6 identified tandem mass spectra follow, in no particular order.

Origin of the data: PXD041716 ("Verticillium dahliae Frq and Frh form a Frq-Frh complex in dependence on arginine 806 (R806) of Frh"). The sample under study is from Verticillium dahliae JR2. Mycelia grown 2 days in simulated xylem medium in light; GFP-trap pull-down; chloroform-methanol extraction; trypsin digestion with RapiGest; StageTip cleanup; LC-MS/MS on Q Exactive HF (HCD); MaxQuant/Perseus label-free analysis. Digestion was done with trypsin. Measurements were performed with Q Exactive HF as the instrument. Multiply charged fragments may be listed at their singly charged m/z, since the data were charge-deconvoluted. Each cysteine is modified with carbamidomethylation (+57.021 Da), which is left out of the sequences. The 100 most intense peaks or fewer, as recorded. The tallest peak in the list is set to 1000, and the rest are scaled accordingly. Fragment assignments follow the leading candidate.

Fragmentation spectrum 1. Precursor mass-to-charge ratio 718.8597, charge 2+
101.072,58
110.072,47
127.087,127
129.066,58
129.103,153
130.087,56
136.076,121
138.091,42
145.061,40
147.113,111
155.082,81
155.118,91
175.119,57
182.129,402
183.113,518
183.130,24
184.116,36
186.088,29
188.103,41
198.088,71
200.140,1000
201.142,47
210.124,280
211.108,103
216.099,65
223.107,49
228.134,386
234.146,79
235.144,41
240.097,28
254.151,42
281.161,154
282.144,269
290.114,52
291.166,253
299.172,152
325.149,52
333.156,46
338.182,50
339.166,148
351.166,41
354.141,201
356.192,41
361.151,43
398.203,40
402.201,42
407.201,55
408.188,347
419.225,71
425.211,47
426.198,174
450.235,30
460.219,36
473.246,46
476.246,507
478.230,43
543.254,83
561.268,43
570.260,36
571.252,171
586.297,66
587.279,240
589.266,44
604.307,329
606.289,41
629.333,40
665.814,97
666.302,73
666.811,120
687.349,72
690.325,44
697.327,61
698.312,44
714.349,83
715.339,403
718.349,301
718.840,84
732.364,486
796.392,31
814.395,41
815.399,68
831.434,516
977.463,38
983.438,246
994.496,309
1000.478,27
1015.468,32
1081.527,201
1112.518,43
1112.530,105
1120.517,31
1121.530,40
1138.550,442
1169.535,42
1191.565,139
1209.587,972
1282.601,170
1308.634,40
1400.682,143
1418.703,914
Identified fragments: y(1)+ +K at 147.113 | y(2)+ +S at 234.146 | y(3)+ +G at 291.166 | y(4)+ +Q at 419.225 | y(5)+ +G at 476.246 | y(6)+ +Q at 604.307 | y(7)+ +Q at 732.364 | y(8)+ +V at 831.434 | y(9)+ +Y at 994.496 | y(10)+ +S at 1081.527 | y(11)+ +G at 1138.550 | y(12)+ +A at 1209.587 | b(2)+ +QV at 228.134 | b(3)+ +A at 299.172 | b(4)+ +G at 356.192 | b(6)+ +SY at 606.289 | y(1)-H2O+ at 129.103 | y(1)-NH3+ at 130.087 | y(4)-NH3+ at 402.201 | y(6)-H2O+ at 586.297 | y(6)-NH3+ at 587.279 | y(7)-H2O+ at 714.349 | y(7)-NH3+ at 715.339 | y(9)-NH3+ at 977.463 | y(11)-NH3+ at 1121.530 | y(11)-NH3++ at 561.268 | y(12)-H2O+ at 1191.565 | b(2)-H2O+ at 210.124 | b(2)-NH3+ at 211.108 | b(3)-H2O+ at 281.161 | b(3)-NH3+ at 282.144 | b(4)-H2O+ at 338.182 | b(4)-NH3+ at 339.166 | b(5)-H2O+ at 425.211 | b(5)-NH3+ at 426.198 | b(6)-NH3+ at 589.266 | b(7)-H2O+ at 687.349 | b(8)-H2O+ at 815.399 | b(10)-H2O+ at 1000.478 | a(1)+ at 101.072 | a(2)+ at 200.140 | AG internal at 129.066 | GS internal at 145.061 | QG internal at 186.088 | AGS-H2O internal at 198.088 | AGS internal at 216.099 | SYVQ internal at 478.230 | imm(Y) at 136.076 | a(2)+ isotope at 201.142
Candidate: QVAGSYVQQGQGSK
Match probability: 99%
Competing matches: none found
Bonds covered: 12 of 13 | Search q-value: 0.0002

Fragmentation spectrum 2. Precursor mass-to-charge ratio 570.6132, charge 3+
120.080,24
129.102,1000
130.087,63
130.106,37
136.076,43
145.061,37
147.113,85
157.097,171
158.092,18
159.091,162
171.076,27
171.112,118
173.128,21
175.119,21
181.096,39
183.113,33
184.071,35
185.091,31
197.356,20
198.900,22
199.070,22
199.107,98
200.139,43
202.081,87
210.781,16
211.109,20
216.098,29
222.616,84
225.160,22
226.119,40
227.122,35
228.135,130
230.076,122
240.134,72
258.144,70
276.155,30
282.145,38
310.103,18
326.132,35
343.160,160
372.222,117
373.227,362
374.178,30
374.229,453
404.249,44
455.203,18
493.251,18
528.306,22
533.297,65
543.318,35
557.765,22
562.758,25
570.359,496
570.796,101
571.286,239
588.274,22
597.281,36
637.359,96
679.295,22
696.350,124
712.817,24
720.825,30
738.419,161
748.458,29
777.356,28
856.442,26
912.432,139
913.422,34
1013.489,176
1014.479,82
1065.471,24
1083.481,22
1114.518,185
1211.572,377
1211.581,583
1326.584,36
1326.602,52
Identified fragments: y(1)+ +K at 147.113 | y(2)+ +E at 276.155 | y(3)+ +K at 404.249 | y(4)+ +E at 533.297 | y(5)+ +Y at 696.350 | y(7)+ +SE at 912.432 | y(8)+ +T at 1013.489 | y(9)+ +T at 1114.518 | y(9)++ at 557.765 | y(10)+ +P at 1211.581 | y(11)+ +D at 1326.602 | y(12)++ +N at 720.825 | y(13)++ +I at 777.356 | b(2)+ +GV at 157.097 | b(10)+ at 1014.479 | y(1)-NH3+ at 130.087 | y(2)-H2O+ at 258.144 | y(10)-H2O++ at 597.281 | a(2)+ at 129.102 | PT-CO internal at 171.112 | PT-H2O internal at 181.096 | PT internal at 199.107 | IN-CO internal at 200.139 | ND-CO internal at 202.081 | IN internal at 228.135 | ND internal at 230.076 | IND internal at 343.160 | PTTSEY internal at 679.295 | imm(Y) at 136.076 | a(2)+ isotope at 130.106
Candidate: GVINDPTTSEYEKEK
Match probability: 99%
Competing matches: none found
Bonds covered: 12 of 14 | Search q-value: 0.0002

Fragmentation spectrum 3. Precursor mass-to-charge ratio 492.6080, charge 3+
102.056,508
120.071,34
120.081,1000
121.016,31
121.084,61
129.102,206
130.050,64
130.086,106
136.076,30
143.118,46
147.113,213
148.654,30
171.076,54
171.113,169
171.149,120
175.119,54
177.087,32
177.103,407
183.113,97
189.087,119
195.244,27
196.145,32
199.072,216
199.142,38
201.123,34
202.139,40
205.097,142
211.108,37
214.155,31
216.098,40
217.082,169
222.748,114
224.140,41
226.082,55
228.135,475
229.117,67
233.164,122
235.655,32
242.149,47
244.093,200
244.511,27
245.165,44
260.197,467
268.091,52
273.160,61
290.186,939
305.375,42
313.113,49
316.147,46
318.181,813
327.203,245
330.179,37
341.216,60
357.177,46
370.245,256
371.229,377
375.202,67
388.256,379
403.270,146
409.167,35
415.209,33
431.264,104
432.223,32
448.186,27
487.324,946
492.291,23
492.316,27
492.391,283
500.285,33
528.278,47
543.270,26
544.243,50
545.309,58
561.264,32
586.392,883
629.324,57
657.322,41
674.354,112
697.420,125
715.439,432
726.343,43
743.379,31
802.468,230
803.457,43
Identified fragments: y(1)+ +K at 147.113 | y(2)+ +L at 260.197 | y(3)+ +Q at 388.256 | y(4)+ +V at 487.324 | y(5)+ +V at 586.392 | y(6)+ +E at 715.439 | y(7)+ +S at 802.468 | b(2)+ +LG at 171.113 | b(3)+ +F at 318.181 | b(4)+ +L at 431.264 | b(5)+ +N at 545.309 | b(6)+ +E at 674.354 | y(1)-H2O+ at 129.102 | y(1)-NH3+ at 130.086 | y(3)-H2O+ at 370.245 | y(3)-NH3+ at 371.229 | y(4)-NH3++ at 235.655 | y(6)-H2O+ at 697.420 | b(5)-NH3+ at 528.278 | b(6)-NH3+ at 657.322 | b(7)-H2O+ at 743.379 | a(2)+ at 143.118 | a(3)+ at 290.186 | a(4)+ at 403.270 | VV-CO internal at 171.149 | GF-CO internal at 177.103 | ES-CO internal at 189.087 | ES-H2O internal at 199.072 | VV internal at 199.142 | EV-CO internal at 201.123 | GF internal at 205.097 | EV-H2O internal at 211.108 | QL-CO internal at 214.155 | NE-CO internal at 216.098 | ES internal at 217.082 | NE-H2O internal at 226.082 | LN internal at 228.135 | EV internal at 229.117 | QL internal at 242.149 | NE internal at 244.093 | VVQ internal at 327.203 | VQL internal at 341.216 | LNE internal at 357.177 | FLN internal at 375.202 | GFLN internal at 432.223 | imm(E) at 102.056 | imm(F) at 120.081 | imm(F) isotope at 121.084
Candidate: LGFLNESEVVQLK
Match probability: 99%
Competing matches: none found
Bonds covered: 11 of 12 | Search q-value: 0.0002

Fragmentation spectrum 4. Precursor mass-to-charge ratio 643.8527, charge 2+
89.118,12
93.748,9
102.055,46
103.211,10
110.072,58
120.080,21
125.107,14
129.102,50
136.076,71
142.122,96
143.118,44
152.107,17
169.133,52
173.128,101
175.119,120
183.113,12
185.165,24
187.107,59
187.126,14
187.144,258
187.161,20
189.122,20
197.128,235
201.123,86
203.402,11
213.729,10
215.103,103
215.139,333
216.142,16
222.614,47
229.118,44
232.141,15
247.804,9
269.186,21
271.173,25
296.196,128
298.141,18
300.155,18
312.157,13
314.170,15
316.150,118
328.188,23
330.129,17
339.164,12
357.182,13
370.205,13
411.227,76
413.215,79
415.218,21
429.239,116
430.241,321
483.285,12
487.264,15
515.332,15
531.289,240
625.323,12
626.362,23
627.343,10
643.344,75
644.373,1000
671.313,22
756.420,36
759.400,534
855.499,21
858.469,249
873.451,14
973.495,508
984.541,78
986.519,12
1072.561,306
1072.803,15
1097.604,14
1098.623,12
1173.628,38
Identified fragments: y(1)+ +R at 175.119 | y(2)+ +G at 232.141 | y(4)+ +PT at 430.241 | y(5)+ +T at 531.289 | y(7)+ +DL at 759.400 | y(8)+ +V at 858.469 | y(9)+ +D at 973.495 | y(10)+ +V at 1072.561 | b(2)+ +LT at 215.139 | b(4)+ +VD at 429.239 | b(7)+ +VDL at 756.420 | y(4)-NH3+ at 413.215 | y(6)-H2O+ at 626.362 | y(6)-NH3+ at 627.343 | b(2)-H2O+ at 197.128 | b(3)-H2O+ at 296.196 | b(4)-H2O+ at 411.227 | b(6)-H2O+ at 625.323 | a(2)+ at 187.144 | TV-CO internal at 173.128 | TV-H2O internal at 183.113 | VD-CO internal at 187.107 | TV internal at 201.123 | VD internal at 215.103 | DL internal at 229.118 | TVD-H2O internal at 298.141 | TPT internal at 300.155 | VDV internal at 314.170 | TVD internal at 316.150 | VDL internal at 328.188 | DVD internal at 330.129 | TVDV internal at 415.218 | b(2)+ isotope at 216.142
Candidate: LTVDVDLTPTGR
Match probability: 99%
Competing matches: none found
Bonds covered: 8 of 11 | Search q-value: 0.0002

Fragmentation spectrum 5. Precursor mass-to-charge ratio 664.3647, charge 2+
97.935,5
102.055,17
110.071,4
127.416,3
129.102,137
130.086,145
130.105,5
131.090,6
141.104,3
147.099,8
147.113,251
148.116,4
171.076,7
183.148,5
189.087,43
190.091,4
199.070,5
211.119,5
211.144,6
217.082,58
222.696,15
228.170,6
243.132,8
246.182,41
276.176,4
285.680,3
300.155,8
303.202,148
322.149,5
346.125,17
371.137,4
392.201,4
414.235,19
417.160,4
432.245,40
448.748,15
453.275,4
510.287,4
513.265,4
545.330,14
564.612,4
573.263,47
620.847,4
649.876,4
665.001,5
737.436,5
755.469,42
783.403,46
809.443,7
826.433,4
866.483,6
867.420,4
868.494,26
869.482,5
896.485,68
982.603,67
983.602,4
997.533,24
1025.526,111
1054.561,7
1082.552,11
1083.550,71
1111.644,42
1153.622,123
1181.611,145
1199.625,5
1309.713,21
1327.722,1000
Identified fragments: y(1)+ +K at 147.113 | y(2)+ +V at 246.182 | y(3)+ +G at 303.202 | y(4)+ +E at 432.245 | y(5)+ +I at 545.330 | y(7)+ +PI at 755.469 | y(9)+ +AR at 982.603 | y(10)+ +E at 1111.644 | y(11)++ +E at 620.847 | b(2)+ +SE at 217.082 | b(3)+ +E at 346.125 | b(4)+ +A at 417.160 | b(5)+ +R at 573.263 | b(7)+ +PI at 783.403 | b(7)++ at 392.201 | b(8)+ +I at 896.485 | b(8)++ at 448.748 | b(9)+ +E at 1025.526 | b(9)++ at 513.265 | b(10)+ +G at 1082.552 | b(11)+ +V at 1181.611 | y(1)-H2O+ at 129.102 | y(1)-NH3+ at 130.086 | y(2)-H2O+ at 228.170 | y(4)-H2O+ at 414.235 | b(2)-H2O+ at 199.070 | a(2)+ at 189.087 | a(8)+ at 868.494 | a(9)+ at 997.533 | a(11)+ at 1153.622 | precursor+ at 1327.722 | PI-CO internal at 183.148 | PI internal at 211.144 | IE internal at 243.132 | IEG internal at 300.155 | imm(E) at 102.055 | y(1)-H2O+ isotope at 130.105 | y(1)-NH3+ isotope at 131.090 | y(1)+ isotope at 148.116 | a(2)+ isotope at 190.091 | y(9)+ isotope at 983.602
Candidate: SEEARPIIEGVK
Match probability: 99%
Competing matches: none found
Bonds covered: 10 of 11 | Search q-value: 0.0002

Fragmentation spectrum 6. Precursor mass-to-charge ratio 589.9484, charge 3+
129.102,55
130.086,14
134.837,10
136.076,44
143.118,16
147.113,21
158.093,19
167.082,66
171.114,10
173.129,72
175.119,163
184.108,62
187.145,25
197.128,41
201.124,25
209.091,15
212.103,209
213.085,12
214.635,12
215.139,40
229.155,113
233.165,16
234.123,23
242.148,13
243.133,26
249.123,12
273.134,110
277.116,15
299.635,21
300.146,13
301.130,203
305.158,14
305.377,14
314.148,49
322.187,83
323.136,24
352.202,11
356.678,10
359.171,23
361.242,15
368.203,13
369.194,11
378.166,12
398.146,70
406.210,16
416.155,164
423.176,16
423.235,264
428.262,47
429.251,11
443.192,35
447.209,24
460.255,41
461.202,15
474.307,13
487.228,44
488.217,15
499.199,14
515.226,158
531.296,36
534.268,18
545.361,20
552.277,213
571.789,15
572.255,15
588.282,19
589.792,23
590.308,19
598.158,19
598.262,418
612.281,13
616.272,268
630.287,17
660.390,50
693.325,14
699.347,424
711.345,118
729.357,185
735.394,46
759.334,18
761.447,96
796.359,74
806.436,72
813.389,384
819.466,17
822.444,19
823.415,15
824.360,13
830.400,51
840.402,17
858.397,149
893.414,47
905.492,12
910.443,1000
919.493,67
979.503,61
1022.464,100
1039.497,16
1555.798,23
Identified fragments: y(1)+ +R at 175.119 | y(2)+ +F at 322.187 | y(3)+ +T at 423.235 | y(4)+ +E at 552.277 | y(5)+ +F at 699.347 | y(6)+ +N at 813.389 | y(7)+ +P at 910.443 | b(2)+ +HY at 301.130 | b(3)+ +D at 416.155 | b(4)+ +V at 515.226 | b(5)+ +T at 616.272 | b(6)+ +L at 729.357 | b(7)+ +E at 858.397 | y(1)-NH3+ at 158.093 | y(2)-NH3+ at 305.158 | y(3)-NH3+ at 406.210 | y(4)-H2O+ at 534.268 | y(6)-NH3+ at 796.359 | y(7)-NH3+ at 893.414 | y(7)-NH3++ at 447.209 | y(8)-NH3+ at 1022.464 | b(3)-H2O+ at 398.146 | b(5)-H2O+ at 598.262 | b(5)-H2O++ at 299.635 | b(6)-H2O+ at 711.345 | a(2)+ at 273.134 | a(4)+ at 487.228 | a(5)+ at 588.282 | a(7)+ at 830.400 | VT-CO internal at 173.129 | PN-CO internal at 184.108 | TL-CO internal at 187.145 | TL-H2O internal at 197.128 | VT internal at 201.124 | PN internal at 212.103 | TL internal at 215.139 | LE internal at 243.133 | TF internal at 249.123 | FE internal at 277.116 | PNF internal at 359.171 | YDV internal at 378.166 | EPNF internal at 488.217 | imm(Y) at 136.076
Candidate: HYDVTLEPNFETFR
Match probability: 99%
Competing matches: none found
Bonds covered: 12 of 13 | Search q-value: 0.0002